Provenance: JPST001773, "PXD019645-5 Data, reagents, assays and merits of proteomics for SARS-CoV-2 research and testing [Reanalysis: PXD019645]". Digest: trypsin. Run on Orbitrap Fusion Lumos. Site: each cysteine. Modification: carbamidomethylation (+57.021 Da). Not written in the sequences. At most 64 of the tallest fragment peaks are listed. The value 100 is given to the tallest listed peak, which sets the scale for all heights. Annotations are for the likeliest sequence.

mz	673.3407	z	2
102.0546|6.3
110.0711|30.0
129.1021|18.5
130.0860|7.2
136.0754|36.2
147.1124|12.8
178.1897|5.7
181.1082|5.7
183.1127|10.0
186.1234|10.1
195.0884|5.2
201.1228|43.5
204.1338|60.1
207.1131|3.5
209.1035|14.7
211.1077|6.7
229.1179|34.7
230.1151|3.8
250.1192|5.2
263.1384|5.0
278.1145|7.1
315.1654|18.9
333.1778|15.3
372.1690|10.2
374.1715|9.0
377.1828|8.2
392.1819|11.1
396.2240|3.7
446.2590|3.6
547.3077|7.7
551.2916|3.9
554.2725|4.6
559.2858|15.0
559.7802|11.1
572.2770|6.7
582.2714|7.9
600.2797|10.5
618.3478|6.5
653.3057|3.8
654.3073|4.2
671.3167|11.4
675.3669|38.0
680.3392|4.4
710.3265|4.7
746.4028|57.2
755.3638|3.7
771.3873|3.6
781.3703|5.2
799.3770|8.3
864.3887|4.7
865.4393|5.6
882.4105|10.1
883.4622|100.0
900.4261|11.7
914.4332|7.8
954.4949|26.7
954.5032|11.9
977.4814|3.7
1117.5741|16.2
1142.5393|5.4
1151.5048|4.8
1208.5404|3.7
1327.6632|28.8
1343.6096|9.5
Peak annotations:
y1: 147.1124
y2: 204.1338
y3: 333.1778
y4: 446.2590
y5: 547.3077
y6: 618.3478
y7: 675.3669
y8: 746.4028
y9: 883.4622
y10: 954.5032
y11: 1117.5741
y11++: 559.2858
b2: 229.1179
b3: 392.1819
b5: 600.2797
b6: 671.3167
b8: 799.3770
b9: 900.4261
b11: 1142.5393
y1-H2O: 129.1021
y1-NH3: 130.0860
y2-H2O: 186.1234
y3-H2O: 315.1654
y9-H2O: 865.4393
b2-H2O: 211.1077
b3-H2O: 374.1715
b5-H2O: 582.2714
b6-H2O: 653.3057
b7-H2O: 710.3265
b8-H2O: 781.3703
b9-H2O: 882.4105
a1: 102.0546
a2: 201.1228
AH-CO internal: 181.1082
AH internal: 209.1035
GAT internal: 230.1151
VY internal: 263.1384
YAH internal: 372.1690
immonium H: 110.0711
immonium Y: 136.0754
Leading candidate: EVYAHAGATLEGK
Est. probability: 99%
Competing matches: none in contention
Formula: C59H92N16O20; Precursor mass error: -0.4 ppm; Precursor neutral mass: 1344.667 Da